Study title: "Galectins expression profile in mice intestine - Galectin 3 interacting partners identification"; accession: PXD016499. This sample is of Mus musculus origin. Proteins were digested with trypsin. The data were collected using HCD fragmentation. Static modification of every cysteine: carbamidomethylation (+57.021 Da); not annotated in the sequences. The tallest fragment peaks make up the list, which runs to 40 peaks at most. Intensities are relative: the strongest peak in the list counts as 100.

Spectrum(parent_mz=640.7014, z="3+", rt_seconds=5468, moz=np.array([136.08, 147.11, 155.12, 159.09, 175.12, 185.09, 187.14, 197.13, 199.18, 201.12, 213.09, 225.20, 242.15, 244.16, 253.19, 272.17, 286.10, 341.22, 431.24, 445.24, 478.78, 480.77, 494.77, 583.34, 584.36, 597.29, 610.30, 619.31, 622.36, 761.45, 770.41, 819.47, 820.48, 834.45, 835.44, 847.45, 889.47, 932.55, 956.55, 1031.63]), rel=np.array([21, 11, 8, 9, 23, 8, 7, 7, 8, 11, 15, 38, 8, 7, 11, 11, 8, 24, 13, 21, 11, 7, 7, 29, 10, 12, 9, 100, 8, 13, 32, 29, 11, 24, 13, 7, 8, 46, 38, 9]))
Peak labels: 175.12 is y1, 819.47 is y7, 932.55 is y8, 1031.63 is y9, 770.41 is y13++, 834.45 is y14++, 253.19 is b2, 889.47 is b7, 445.24 is b7++, 494.77 is b8++, 225.20 is a2
Assignment: [Delta:H(2)C(2)]-IIKPCNHVLSLSFPIR
Match probability: 0.30
Other contenders: nothing close
Neutral mass: 1919.082 Da